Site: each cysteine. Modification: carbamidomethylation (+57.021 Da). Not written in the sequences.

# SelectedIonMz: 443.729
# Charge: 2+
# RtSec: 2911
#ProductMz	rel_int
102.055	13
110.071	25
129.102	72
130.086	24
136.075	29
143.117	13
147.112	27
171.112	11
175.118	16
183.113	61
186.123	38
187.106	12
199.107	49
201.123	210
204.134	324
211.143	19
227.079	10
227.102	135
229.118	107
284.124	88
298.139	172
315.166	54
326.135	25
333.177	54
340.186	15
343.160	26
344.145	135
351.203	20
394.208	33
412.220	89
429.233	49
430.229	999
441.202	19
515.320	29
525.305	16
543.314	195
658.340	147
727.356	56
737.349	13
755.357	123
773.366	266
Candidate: LS[Formyl]DIPEGK
Estimated confidence: probable
Alternatives: [Formyl]-LSDIPEGK (outside chance)
Elemental formula: C38H63N9O15; Monoisotopic mass: 885.4444 Da; Explained intensity: 85%; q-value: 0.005; Source protein: Cytochrome b-c1 complex subunit Rieske, mitochondrial (Uqcrfs1, Q9CR68); Protein positions: 156-163; Taxon: Mus musculus; Neutral mass: 885.443 Da; Order not fixed by the main ion series: none
Ion assignments (best match): y4 at 430.229, y2 at 204.134, y7 at 773.366, a2 at 201.123, y5 at 543.314, y6 at 658.340, PE internal at 227.102, b3 at 344.145, y7-H2O at 755.357, b2 at 229.118, y4-H2O at 412.220, PEG internal at 284.124, y1-H2O at 129.102, y3-H2O at 315.166, y3 at 333.177, PE-CO internal at 199.107, y2-H2O at 186.123, y1 at 147.112, b3-H2O at 326.135, y1-NH3 at 130.086, IP internal at 211.143, y5-H2O at 525.305, IPE internal at 340.186, imm E at 102.055, y2-NH3 at 187.106

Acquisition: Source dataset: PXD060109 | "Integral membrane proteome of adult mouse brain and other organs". Sample from Mus musculus. Sample details: genotype: wild type; material: heart; extract: integral membrane fraction (carbonate-extracted); time: adult. Digestion: trypsin.